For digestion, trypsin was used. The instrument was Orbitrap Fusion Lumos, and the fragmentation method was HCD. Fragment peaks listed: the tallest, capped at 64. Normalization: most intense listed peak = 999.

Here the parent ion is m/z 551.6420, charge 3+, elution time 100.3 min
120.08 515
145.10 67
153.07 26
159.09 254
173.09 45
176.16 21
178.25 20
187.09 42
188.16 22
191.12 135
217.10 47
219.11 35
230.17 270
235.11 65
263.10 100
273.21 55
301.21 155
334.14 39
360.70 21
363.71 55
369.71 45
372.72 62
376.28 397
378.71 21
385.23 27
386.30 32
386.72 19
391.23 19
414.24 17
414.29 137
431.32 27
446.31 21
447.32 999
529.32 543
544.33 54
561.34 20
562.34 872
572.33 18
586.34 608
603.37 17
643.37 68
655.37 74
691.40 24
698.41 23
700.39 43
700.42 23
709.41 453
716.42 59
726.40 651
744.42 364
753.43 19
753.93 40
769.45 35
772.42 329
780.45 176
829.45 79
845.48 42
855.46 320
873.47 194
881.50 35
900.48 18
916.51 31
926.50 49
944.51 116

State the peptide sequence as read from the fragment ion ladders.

For the precursor at m/z 551.6420 in charge state 3+, the neutral mass is 1651.904 Da.

y ions in order from the C-terminus, measured from water plus a proton (19.018):
y1 376.28: +357.26 = K(+229.16)
y2 447.32: +71.04 = A
y3 562.34: +115.02 = D
y4 709.41: +147.07 = F
y5 780.45: +71.04 = A
y6 881.50: +101.05 = T
From the final y ion to the full peptide (MH+): 771.41 = an unresolved gap

We read the b series from the N-terminus, starting from a proton (1.007):
b1 301.21: +300.20 = A with the terminal +229.16
b2 414.29: +113.08 = L/I
b3 529.32: +115.03 = D
b4 586.34: +57.02 = G
b5 772.42: +186.08 = W
b6 873.47: +101.05 = T
b7 944.51: +71.04 = A

Peptide: [+229.1629]-ALDGWTAFDAK[+229.1629] | calculated mass: 1651.898 Da. The ladders do not distinguish L from I.

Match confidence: 99%
Peak annotations: 447.32 y2 | 562.34 y3 | 586.34 b4 | 529.32 b3 | 120.08 imm. F | 709.41 y4 | 376.28 y1 | 744.42 a5 | 772.42 b5 | 855.46 b6-H2O | 230.17 cleaved tag | 159.09 imm. W | 873.47 b6 | 780.45 y5 | 301.21 b1 | 414.29 b2 | 191.12 internal-AF-CO | 944.51 b7 | 263.10 internal-FD | 145.10 internal-TA-CO | 235.11 internal-FD-CO | 273.21 a1 | 544.33 y3-H2O | 926.50 b7-H2O | 173.09 internal-TA | 845.48 a6 | 334.14 internal-AFD | 219.11 internal-AF | 881.50 y6 | 386.30 a2 | 916.51 a7 | 691.40 y4-H2O